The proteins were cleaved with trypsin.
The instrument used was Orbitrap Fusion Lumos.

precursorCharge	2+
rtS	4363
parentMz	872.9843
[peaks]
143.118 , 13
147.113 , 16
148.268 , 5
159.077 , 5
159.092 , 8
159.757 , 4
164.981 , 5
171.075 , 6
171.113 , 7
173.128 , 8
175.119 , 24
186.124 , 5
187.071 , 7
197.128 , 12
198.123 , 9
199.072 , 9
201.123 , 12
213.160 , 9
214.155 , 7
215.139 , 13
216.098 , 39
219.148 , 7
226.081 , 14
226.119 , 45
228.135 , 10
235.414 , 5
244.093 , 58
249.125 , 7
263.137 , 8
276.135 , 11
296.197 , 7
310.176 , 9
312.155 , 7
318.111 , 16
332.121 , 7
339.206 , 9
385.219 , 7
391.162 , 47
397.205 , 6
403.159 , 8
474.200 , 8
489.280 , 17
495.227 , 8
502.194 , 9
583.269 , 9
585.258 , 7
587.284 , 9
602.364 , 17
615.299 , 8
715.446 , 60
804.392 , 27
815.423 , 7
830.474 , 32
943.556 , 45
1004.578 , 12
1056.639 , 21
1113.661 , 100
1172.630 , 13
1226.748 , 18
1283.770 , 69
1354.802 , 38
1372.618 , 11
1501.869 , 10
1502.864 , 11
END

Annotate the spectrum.
ion	m/z
y1 +R	175.119
y4 +SNL	489.280
y5 +L	602.364
y6 +I	715.446
y7 +D	830.474
y8 +L	943.556
y9 +L	1056.639
y10 +G	1113.661
y11 +L	1226.748
y12 +G	1283.770
y13 +A	1354.802
y14 +F	1501.869
b2 +NE	244.093
b3 +F	391.162
y3-NH3	385.219
b2-H2O	226.081
b5-NH3	502.194
a2	216.098
int GL-CO	143.118
int GL	171.113
int LS-CO	173.128
int LS	201.123
int NL	228.135
int FAG	276.135
y14 isotope	1502.864

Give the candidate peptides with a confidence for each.
NEFAGLGLLDILSNLR, 99%

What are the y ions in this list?
y1, y4, y5, y6, y7, y8, y9, y10, y11, y12, y13 and y14.

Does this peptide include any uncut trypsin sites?
The peptide contains none.

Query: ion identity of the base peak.
At m/z 1113.661: y10, corresponding to the last 10 residues (GLLDILSNLR), charge 1+.